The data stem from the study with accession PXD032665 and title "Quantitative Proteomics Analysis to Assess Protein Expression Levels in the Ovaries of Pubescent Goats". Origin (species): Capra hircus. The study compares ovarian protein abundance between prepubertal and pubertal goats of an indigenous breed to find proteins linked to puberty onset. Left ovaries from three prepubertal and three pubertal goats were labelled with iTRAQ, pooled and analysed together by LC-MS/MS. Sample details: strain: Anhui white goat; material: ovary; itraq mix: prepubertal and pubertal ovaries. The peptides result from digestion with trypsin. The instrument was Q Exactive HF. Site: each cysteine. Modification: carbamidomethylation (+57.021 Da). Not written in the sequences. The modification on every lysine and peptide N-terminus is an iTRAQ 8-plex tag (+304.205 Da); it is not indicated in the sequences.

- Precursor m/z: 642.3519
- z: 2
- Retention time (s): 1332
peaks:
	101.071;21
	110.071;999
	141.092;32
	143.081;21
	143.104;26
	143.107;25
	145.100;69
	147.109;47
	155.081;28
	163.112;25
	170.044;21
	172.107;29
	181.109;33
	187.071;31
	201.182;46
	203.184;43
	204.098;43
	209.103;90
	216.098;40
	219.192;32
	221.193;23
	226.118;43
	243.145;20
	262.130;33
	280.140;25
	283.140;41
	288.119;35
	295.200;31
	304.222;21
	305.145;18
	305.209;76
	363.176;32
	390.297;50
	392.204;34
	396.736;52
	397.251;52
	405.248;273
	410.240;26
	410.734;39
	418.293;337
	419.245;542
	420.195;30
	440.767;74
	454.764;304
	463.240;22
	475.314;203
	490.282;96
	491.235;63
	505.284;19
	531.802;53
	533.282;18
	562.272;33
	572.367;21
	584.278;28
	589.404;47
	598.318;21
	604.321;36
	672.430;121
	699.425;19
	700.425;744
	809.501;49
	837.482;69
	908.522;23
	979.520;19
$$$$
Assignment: IGPQHAATNA - near certain, 99%
PTMs: only the fixed ones
Explained intensity: 76%
Organism: Capra hircus
Specificity: one end was not made by the enzyme
Stretches of unproven order: N9-A10
Marked peaks:
Imm-H	110.071
b4	700.425
b5^2+	419.245
b1	418.293
b6^2+	454.764
b2	475.314
a4	672.430
b7^2+	490.282
int. HA	209.103
tag ion	305.209
b5	837.482
b8-18^2+	531.802
a1	390.297
int. PQ	226.118
y2	204.098
int. GPQ	283.140
int. TN	216.098
b5-17^2+	410.734
y3-17	288.119
int. HA-28	181.109
int. PQH	363.176
y2-17	187.071
int. GPQH	420.195
int. GP	155.081
y6	584.278
b5-18^2+	410.240
int. HAA	280.140
b6	908.522
int. AA	143.081
Imm-Q	101.071
b3	572.367
y3	305.145